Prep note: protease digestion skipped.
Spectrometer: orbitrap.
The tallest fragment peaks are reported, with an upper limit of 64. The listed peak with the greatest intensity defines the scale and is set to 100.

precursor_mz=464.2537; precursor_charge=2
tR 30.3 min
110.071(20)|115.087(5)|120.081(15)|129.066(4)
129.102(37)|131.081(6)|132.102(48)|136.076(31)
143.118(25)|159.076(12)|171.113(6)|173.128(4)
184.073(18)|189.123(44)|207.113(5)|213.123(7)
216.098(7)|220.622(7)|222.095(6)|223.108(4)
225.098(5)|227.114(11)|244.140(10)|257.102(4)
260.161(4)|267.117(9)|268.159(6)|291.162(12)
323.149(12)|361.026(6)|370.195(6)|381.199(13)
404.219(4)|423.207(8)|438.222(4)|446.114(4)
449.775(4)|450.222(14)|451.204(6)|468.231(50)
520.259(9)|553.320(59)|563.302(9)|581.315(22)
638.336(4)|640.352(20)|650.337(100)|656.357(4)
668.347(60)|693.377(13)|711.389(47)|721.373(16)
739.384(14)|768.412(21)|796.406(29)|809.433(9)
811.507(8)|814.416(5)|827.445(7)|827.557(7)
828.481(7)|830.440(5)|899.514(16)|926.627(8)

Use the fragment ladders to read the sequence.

The neutral mass is 926.493 Da for the 2+ precursor at m/z 464.2537.

In the y series, reading runs from the C-terminus and begins at water plus a proton (19.018):
y1 132.102: +113.084 = L/I
y2 189.123: +57.021 = G
y3 260.161: +71.038 = A
Beyond the last y ion, up to the whole peptide (MH+): 667.34 = unidentified residues

The b series goes from the N-terminus, and its starting value is a proton (1.007):
b2 244.140: +243.133 = possibly D + K, or R + S
b3 381.199: +137.059 = H
b4 468.231: +87.032 = S
b5 581.315: +113.084 = L/I
b6 668.347: +87.032 = S
b7 739.384: +71.037 = A
b8 796.406: +57.022 = G
Step from the last b ion to MH+ less water: 113.08 = L/I

These singly charged ions give only part of the sequence: [243.133]HSLSAGL. Any L could be I.

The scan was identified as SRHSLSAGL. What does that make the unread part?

Gap 243.133 -> SR (243.133)
Total: 926.493 Da calculated, 926.493 Da from the precursor.

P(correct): 0.99
Peak assignments:
mz,ion
110.07,imm(H)
129.07,internal AG
131.08,internal SA-CO
132.10,y1
159.08,internal SA
171.11,y2-H2O
189.12,y2
216.10,internal SAG
225.10,internal HS
227.11,b2-NH3
244.14,b2
260.16,y3
291.16,b5²⁺
370.20,b7²⁺
381.20,b3
450.22,b4-H2O
451.20,b4-NH3
468.23,b4
553.32,a5
563.30,b5-H2O
581.32,b5
640.35,a6
650.34,b6-H2O
668.35,b6
711.39,a7
721.37,b7-H2O
739.38,b7
768.41,a8
796.41,b8